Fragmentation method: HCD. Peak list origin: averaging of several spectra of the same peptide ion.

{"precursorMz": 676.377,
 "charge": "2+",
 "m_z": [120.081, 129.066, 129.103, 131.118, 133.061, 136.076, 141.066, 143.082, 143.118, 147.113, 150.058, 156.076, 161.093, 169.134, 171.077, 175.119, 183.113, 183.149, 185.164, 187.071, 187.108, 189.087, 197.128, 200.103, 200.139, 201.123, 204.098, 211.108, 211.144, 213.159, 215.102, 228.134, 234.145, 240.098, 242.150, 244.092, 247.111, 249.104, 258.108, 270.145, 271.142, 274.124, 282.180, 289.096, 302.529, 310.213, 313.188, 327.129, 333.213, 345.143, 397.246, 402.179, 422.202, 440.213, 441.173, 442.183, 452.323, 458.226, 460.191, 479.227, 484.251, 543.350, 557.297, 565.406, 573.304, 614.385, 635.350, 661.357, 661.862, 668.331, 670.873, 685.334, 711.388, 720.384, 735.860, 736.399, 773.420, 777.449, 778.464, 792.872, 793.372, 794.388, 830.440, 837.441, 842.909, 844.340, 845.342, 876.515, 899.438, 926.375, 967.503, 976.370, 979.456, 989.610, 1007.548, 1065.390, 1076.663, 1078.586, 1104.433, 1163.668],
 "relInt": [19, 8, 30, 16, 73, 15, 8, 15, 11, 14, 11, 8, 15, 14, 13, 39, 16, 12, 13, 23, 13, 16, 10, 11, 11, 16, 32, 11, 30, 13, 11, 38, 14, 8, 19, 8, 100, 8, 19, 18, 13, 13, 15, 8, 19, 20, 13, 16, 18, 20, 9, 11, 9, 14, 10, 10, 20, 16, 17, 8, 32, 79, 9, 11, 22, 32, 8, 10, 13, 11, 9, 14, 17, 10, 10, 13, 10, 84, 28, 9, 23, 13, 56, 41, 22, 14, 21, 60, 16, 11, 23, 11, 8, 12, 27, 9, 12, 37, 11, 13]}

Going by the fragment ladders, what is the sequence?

Precursor: m/z 676.377; charge: 2+; neutral mass: 1350.739 Da.

y ladder (C-terminus first), start = water + proton (19.018):
y1 147.113: +128.095 = K
y2 234.145: +87.032 = S
y3 333.213: +99.068 = V
y5 543.350: +210.137 = a gap, perhaps L/I + P
y6 614.385: +71.035 = A
y7 777.449: +163.064 = Y
y8 876.515: +99.066 = V
y9 989.610: +113.095 = L/I
y11 1163.668: +174.058 = a gap, perhaps A + C, or S + S
MH+ minus the last y ion: 188.08 = a gap, perhaps G + M, or S + T

Combined: [188.08 Da][174.058 Da]LVYA[210.137 Da]VSK. These steps give only the mass of each gap. L is written for L/I.

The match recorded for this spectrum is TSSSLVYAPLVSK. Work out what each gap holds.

188.08 = TS (calculated 188.080)
174.058 = SS (calculated 174.064)
210.137 = PL (calculated 210.137)
Calculated mass 1350.739 Da; observed 1350.739 Da.

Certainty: very high
Fragment ions: y1 (147.113) | y2 (234.145) | y3 (333.213) | y5 (543.350) | y6 (614.385) | y7 (777.449) | y8 (876.515) | y9 (989.610) | y11 (1163.668) | b2 (189.087) | y1-H2O (129.103) | b2-H2O (171.077) | b3-H2O (258.108) | b4-H2O (345.143) | b5-H2O (458.226) | b6-H2O (557.297) | a2 (161.093) | internal APL (282.180) | internal PLV (310.213) | internal PLVS (397.246) | imm(Y) (136.076) | y7 iso1 (778.464)